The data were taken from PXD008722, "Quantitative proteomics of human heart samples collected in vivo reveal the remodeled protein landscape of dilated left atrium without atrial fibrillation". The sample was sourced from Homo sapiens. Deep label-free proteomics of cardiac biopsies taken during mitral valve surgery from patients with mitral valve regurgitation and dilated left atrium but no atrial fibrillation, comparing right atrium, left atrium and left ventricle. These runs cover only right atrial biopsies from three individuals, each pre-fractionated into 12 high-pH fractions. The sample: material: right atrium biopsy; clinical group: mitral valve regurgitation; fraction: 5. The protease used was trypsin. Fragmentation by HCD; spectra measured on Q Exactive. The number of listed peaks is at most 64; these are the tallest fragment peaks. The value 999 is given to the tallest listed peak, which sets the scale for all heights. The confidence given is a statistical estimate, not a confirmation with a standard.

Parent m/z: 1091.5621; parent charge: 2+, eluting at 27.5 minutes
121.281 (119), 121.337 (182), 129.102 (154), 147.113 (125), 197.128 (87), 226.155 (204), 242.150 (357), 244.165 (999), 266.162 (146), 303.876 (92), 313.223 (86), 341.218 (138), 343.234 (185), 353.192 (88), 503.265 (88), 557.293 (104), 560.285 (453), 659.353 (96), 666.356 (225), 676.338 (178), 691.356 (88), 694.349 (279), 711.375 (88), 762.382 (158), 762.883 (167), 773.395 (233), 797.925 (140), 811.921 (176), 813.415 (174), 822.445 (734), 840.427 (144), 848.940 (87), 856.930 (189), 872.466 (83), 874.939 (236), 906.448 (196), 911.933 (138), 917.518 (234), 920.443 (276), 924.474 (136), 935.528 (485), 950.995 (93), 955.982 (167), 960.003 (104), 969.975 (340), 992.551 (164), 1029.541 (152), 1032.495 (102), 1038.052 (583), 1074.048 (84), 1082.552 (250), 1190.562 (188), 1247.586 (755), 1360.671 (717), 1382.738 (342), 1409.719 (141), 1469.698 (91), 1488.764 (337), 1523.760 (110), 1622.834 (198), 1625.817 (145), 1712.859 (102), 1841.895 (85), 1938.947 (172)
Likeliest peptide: AAVVESHKLGGTC[Carbamidomethyl]VNVGC[Carbamidomethyl]VPK 99%
Formula: C92H156N28O29S2 | Monoisotopic mass: 2181.1034 Da | From protein: Glutathione reductase, mitochondrial (GSR, P00390) | Location: 90-110 | Neutral mass: 2181.110 Da
Assignments:
- 129.102: y1-18
- 147.113: y1
- 197.128: internal VP
- 226.155: y2-18
- 242.150: b3
- 244.165: y2
- 266.162: internal HK
- 313.223: a4
- 341.218: b4
- 343.234: y3
- 353.192: internal SHK
- 503.265: y4
- 557.293: b6
- 560.285: y5
- 659.353: y6
- 666.356: a7
- 676.338: b7-18
- 694.349: b7
- 762.382: b15^2
- 762.883: b15^2 isotope
- 773.395: y7
- 811.921: b16^2
- 813.415: y15^2
- 822.445: b8
- 840.427: b17^2
- 856.930: y16^2
- 872.466: y8
- 911.933: b18-17^2
- 917.518: b9-18
- 920.443: b18^2
- 935.528: b9
- 969.975: b19^2
- 992.551: b10
- 1032.495: y9
- 1082.552: precursor-18^2
- 1190.562: y11
- 1247.586: y12
- 1360.671: y13
- 1409.719: b14
- 1488.764: y14
- 1523.760: b15
- 1622.834: b16
- 1625.817: y15
- 1712.859: y16
- 1841.895: y17
- 1938.947: b19